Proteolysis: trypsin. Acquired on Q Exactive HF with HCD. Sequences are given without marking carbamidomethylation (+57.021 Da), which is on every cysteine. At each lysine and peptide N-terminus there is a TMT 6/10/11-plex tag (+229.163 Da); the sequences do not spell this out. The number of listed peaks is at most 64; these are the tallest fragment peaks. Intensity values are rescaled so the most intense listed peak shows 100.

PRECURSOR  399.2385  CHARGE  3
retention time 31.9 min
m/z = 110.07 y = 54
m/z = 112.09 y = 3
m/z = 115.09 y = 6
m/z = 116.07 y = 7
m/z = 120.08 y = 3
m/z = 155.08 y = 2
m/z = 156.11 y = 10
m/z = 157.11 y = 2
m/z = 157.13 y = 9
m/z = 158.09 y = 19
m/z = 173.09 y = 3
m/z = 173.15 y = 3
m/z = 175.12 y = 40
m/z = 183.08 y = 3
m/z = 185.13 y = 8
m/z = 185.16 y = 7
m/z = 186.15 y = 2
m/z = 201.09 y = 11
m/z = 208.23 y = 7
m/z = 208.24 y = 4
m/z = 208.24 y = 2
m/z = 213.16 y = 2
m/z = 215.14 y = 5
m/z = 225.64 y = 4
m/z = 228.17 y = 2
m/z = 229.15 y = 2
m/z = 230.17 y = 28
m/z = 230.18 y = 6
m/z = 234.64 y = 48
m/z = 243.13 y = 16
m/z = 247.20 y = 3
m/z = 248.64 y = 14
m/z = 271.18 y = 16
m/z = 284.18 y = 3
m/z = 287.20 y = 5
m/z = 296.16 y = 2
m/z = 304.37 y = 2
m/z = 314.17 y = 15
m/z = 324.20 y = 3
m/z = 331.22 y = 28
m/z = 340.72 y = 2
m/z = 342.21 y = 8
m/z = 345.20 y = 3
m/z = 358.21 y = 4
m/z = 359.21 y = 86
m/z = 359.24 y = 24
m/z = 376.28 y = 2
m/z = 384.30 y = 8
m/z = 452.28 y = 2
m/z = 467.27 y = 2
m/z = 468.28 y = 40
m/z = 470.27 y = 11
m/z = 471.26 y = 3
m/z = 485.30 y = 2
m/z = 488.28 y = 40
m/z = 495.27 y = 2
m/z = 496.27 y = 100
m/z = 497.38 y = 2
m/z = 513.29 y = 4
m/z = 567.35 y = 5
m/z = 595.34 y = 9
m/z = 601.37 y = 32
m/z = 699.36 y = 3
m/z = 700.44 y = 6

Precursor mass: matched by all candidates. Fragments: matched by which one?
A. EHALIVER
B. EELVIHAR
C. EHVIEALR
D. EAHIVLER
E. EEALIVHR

Which one? C, EHVIEALR. The b and y ions that match come to 5 for A, 2 for B, 9 for C, 2 for D and 2 for E.

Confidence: 0.99
Assigned peaks: 110.07: immonium H, 112.09: immonium R-NH3, 157.11: y1-H2O, 157.13: internal AL-CO, 158.09: y1-NH3, 173.09: internal EA-CO, 175.12: y1, 183.08: internal EA-H2O, 185.13: internal AL, 185.16: internal VI-CO, 201.09: internal EA, 213.16: internal VI, 215.14: internal IE-CO, 230.17: tag ion, 243.13: internal IE, 248.64: b2^2, 271.18: y2-NH3, 296.16: internal IEA-H2O, 314.17: internal IEA, 331.22: a1, 342.21: y3-NH3, 359.21: b1, 359.24: y3, 468.28: a2, 470.27: y4-H2O, 471.26: y4-NH3, 488.28: y4, 496.27: b2, 567.35: a3, 595.34: b3, 601.37: y5, 700.44: y6